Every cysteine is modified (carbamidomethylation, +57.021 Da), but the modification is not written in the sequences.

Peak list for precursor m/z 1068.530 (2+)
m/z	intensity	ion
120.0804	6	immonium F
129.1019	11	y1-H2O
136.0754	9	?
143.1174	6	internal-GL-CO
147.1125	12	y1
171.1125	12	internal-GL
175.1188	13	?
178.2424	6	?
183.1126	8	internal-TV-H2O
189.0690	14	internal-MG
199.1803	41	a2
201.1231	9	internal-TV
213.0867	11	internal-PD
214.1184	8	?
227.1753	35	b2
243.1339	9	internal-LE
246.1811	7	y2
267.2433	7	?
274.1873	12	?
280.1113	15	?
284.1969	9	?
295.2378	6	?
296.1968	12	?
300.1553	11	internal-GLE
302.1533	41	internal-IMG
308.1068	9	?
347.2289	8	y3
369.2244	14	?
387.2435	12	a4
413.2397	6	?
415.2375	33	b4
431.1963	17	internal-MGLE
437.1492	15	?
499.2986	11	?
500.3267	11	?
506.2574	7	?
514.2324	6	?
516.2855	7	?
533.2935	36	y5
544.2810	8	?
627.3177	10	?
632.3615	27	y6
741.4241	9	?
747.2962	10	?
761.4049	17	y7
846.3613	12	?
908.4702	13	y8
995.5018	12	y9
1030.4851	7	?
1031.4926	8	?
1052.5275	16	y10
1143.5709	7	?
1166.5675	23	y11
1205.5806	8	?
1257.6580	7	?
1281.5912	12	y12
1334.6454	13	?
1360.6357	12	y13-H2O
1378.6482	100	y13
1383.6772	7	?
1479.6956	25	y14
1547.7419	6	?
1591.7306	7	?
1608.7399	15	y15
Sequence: LIMGLETPDNGSFEVGETVK, almost certain, 99%
Chemical formula: C93H150N22O33S; Monoisotopic mass: 2135.0456 Da; Intensity explained: 67%; Backbone bonds with an ion: 16 of 19; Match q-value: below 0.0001; From protein: Energy-dependent translational throttle protein EttA (ettA, A0A246EX97); Position in protein: 379-398; Measured neutral mass: 2135.045 Da; Residues the ladder does not order: M3-G4, G16-E17

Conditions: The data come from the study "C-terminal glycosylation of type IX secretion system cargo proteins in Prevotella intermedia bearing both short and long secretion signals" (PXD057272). The biological material was derived from Prevotella intermedia ATCC 25611 = DSM 20706. Sample details: strain: ATCC 25611; medium: brain-heart infusion and tryptic soy broth with hemin, vitamin K and cysteine; time: 24 h growth. Proteins were cut into peptides with trypsin. Data acquired on Orbitrap Fusion Lumos.